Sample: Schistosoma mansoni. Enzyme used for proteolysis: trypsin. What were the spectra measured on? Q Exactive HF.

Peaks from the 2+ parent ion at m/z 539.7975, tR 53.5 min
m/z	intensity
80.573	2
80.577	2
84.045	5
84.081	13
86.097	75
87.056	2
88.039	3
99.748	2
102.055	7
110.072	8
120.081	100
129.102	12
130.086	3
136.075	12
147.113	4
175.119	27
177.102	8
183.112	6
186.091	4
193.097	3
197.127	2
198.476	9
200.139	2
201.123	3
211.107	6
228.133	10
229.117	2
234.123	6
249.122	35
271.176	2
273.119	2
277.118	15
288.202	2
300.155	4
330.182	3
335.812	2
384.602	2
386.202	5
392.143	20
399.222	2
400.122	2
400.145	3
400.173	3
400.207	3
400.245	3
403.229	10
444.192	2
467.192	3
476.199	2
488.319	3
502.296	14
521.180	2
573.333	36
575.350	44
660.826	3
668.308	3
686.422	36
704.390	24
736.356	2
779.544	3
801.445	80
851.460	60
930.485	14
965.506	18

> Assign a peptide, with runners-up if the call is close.
  INFESSILR [99%]

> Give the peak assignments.
y1 175.119, y2 288.202, y4 488.319, y5 575.350, y6 704.390, y7 851.460, y8 965.506, b2 228.133, y2-NH3 271.176, b2-NH3 211.107, a2 200.139, SI-H2O internal 183.112, SI internal 201.123, imm(E-H2O) 84.045, imm(L/I) 86.097, imm(N) 87.056, imm(E) 102.055, imm(F) 120.081
Likely also present: FEDLAVLDR/2 at m/z 539.28, with b2 277.118, b3 392.143, y3 403.229, y4 502.296, y5 573.333, y6 686.422, y7 801.445, y8 930.485